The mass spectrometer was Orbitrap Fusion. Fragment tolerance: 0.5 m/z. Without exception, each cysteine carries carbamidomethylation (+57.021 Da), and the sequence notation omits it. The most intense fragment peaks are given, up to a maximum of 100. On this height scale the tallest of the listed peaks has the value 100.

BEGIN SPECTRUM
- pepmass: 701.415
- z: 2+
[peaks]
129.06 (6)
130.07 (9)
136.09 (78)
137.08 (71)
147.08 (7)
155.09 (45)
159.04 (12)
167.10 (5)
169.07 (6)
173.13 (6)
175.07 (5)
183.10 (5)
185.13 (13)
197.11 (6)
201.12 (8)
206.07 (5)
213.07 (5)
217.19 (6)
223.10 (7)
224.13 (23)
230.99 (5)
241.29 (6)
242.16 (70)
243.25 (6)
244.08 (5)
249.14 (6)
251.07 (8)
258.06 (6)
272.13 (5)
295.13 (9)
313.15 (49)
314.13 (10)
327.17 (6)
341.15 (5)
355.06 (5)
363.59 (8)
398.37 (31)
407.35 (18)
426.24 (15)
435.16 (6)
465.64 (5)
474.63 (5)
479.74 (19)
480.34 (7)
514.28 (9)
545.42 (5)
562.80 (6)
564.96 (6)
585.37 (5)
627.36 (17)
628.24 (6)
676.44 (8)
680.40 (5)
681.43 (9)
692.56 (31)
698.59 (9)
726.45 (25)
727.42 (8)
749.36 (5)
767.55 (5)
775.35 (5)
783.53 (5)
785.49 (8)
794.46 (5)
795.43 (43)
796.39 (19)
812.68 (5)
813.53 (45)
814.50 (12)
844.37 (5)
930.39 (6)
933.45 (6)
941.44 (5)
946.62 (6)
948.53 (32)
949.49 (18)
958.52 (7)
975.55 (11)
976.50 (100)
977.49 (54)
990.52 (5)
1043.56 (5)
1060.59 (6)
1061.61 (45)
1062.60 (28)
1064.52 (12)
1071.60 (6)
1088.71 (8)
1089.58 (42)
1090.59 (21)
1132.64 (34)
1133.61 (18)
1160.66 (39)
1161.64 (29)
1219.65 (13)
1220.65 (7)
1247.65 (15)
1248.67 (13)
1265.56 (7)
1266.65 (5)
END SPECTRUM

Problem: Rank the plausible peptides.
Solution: R(+10.01)LSFLVSYIASK(+8.01)
Estimated probability: 99%

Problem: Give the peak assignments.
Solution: {"y1": 155.09, "y2": 242.16, "y3": 313.15, "y4": 426.24, "y6": 676.44, "y7": 775.35, "b4": 514.28, "b5": 627.36, "b6": 726.45, "b7": 813.53, "b7^2+": 407.35, "b8": 976.50, "b9": 1089.58, "b10": 1160.66, "b11": 1247.65, "y2-H2O": 224.13, "y3-H2O": 295.13, "b7-H2O": 795.43, "b8-H2O": 958.52, "b9-H2O": 1071.60, "a7": 785.49, "a11": 1219.65, "p-H2O^2+": 692.56, "Imm-Y": 136.09, "b5 M+1": 628.24, "b6 M+1": 727.42, "b7-H2O M+1": 796.39, "b7 M+1": 814.50, "b8 M+1": 977.49, "b9 M+1": 1090.59, "b10 M+1": 1161.64, "b11 M+1": 1248.67}